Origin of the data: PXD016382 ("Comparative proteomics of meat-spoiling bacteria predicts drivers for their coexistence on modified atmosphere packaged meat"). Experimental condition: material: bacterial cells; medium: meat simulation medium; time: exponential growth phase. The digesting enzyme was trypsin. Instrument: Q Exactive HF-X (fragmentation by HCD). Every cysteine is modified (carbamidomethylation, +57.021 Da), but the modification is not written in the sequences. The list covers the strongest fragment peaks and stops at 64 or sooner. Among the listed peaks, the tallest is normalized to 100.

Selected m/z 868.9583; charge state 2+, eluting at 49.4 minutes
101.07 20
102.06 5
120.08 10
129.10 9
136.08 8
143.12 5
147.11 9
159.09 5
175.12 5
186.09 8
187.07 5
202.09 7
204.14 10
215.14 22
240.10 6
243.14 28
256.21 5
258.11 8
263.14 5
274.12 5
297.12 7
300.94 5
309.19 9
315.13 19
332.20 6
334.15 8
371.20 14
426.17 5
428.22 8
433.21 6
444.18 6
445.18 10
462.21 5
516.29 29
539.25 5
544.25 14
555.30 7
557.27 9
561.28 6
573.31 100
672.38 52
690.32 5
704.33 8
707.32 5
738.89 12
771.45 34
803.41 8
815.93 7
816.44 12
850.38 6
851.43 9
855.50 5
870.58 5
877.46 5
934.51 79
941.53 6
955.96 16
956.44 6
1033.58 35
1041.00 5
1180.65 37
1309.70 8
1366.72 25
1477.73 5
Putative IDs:
* IEQGEFVYVVGPSGAGK	0.99
Calculated monoisotopic mass: 1735.8781 Da; Mass error: +13.8 ppm; Matched intensity: 78%; Bonds covered: 13 of 16; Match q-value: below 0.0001; Precursor neutral mass: 1735.902 Da
Fragment ions: 147.11 = y1 +K, 204.14 = y2 +G, 332.20 = y4 +GA, 516.29 = y6 +PS, 573.31 = y7 +G, 672.38 = y8 +V, 771.45 = y9 +V, 934.51 = y10 +Y, 1033.58 = y11 +V, 1180.65 = y12 +F, 1309.70 = y13 +E, 1366.72 = y14 +G, 243.14 = b2 +IE, 371.20 = b3 +Q, 428.22 = b4 +G, 557.27 = b5 +E, 803.41 = b7 +FV, 129.10 = y1-H2O, 555.30 = y7-H2O, 738.89 = y15-H2O 2+, 539.25 = b5-H2O, 215.14 = a2, 186.09 = internal-QG, 187.07 = internal-GE, 240.10 = internal-EQ-H2O, 258.11 = internal-EQ, 263.14 = internal-VY, 297.12 = internal-EQG-H2O, 315.13 = internal-EQG, 334.15 = internal-GEF, 433.21 = internal-GEFV, 444.18 = internal-EQGE, 462.21 = internal-QGEF, 101.07 = Imm-Q, 102.06 = Imm-E, 120.08 = Imm-F, 136.08 = Imm-Y